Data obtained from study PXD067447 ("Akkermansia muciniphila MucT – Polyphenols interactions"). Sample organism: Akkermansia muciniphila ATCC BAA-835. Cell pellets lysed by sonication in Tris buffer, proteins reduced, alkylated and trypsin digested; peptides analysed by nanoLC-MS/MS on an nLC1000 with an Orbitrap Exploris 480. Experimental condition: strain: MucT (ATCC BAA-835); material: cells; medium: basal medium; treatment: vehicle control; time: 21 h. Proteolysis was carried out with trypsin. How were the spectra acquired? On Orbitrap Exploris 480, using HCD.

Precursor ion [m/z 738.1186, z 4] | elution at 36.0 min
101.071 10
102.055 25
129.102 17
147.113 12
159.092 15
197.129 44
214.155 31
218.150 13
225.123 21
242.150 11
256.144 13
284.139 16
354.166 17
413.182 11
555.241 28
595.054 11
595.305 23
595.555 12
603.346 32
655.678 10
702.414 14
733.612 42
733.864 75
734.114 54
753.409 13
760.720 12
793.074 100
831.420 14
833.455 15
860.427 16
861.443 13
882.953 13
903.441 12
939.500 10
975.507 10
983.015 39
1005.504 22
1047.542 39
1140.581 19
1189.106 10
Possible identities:
  QLESDPWESINDRFKVGDMVTGQVAK (confidence 0.99)
PTMs: none
Calculated monoisotopic mass: 2948.4338 Da
Share of listed intensity explained: 86%
Backbone bonds with an ion: 15 of 25
Protein match: 30S ribosomal protein S1 (Amuc_0247, B2UME1)
Position in protein: 429-454
Annotated peaks:
  147.113 y1+ +K
  218.150 y2+ +A
  603.346 y6+
  702.414 y7+ +V
  833.455 y8+ +M
  1005.504 y10+ +GD
  882.953 y16++
  939.500 y17++ +I
  983.015 y18++ +S
  655.678 y18+++
  1047.542 y19++ +E
  1140.581 y20++ +W
  760.720 y20+++
  1189.106 y21++ +P
  793.074 y21+++
  831.420 y22+++ +D
  860.427 y23+++ +S
  903.441 y24+++ +E
  242.150 b2+ +QL
  129.102 y1-H2O+
  225.123 b2-NH3+
  354.166 b3-NH3+
  555.241 b5-H2O+
  101.071 a1+
  214.155 a2+
  733.612 p-H2O++++
  733.864 p-NH3++++
  256.144 PW-CO internal
  284.139 PW internal
  413.182 PWE internal
  102.055 immonium E
  159.092 immonium W
  734.114 p-NH3++++ isotope